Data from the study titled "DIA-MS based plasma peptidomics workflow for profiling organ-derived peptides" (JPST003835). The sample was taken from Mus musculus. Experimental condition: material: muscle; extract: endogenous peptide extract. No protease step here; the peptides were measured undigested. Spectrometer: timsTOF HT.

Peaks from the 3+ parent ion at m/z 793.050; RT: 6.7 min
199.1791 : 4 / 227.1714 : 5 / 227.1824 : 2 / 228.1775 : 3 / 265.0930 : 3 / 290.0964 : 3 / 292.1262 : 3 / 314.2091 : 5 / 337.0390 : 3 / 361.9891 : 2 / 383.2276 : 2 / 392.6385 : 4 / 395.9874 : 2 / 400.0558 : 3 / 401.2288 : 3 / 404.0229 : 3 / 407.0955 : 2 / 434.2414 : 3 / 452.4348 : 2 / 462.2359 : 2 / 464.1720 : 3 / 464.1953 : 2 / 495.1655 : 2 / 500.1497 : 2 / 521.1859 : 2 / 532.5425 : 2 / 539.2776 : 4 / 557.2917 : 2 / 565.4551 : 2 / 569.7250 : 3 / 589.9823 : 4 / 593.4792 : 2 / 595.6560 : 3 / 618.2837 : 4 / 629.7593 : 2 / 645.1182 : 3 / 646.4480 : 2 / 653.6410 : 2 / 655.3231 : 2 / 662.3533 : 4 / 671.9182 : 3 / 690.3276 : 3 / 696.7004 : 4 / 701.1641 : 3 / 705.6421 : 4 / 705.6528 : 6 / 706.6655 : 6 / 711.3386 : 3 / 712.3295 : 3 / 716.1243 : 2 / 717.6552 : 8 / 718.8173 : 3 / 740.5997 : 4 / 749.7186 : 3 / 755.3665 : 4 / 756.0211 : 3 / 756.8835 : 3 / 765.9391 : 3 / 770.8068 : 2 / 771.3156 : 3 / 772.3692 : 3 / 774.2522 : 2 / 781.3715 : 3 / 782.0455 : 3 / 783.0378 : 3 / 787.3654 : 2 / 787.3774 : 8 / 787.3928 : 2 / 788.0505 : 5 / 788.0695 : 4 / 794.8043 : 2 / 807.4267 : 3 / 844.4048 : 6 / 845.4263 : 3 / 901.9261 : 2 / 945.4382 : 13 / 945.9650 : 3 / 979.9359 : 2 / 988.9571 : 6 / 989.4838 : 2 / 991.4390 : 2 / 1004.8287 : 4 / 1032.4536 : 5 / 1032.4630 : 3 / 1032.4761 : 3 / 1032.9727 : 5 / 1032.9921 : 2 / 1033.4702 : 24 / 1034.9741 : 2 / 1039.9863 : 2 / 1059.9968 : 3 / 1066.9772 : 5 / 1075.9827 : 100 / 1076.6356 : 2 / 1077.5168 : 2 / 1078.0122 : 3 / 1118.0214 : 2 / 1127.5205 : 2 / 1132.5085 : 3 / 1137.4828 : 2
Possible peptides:
- IISSSSDGSNMEGESSYSKRKK - 90%
Formula: C96H161N29O39S
Intensity explained: 44%
Backbone bonds with an ion: 9 of 21
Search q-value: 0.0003
Organism: Mus musculus
Order not shown by the fragments: G8-S9, N10-Y17, S18-K22
Fragment annotation: 199.1791 -> a2, 227.1714 -> b2, 290.0964 -> int. SSD, 314.2091 -> b3, 383.2276 -> b4-H2O, 557.2917 -> b6-H2O, 646.4480 -> y5, 690.3276 -> b7, 717.6552 -> y20+++, 772.3692 -> y13++, 787.3774 -> precursor-NH3+++, 844.4048 -> y15++, 901.9261 -> y16++, 945.4382 -> y17++, 979.9359 -> y18-H2O++, 988.9571 -> y18++, 1032.4630 -> y19++, 1032.9727 -> y19++ isotope, 1066.9772 -> y20-H2O++, 1075.9827 -> y20++, 1132.5085 -> y21++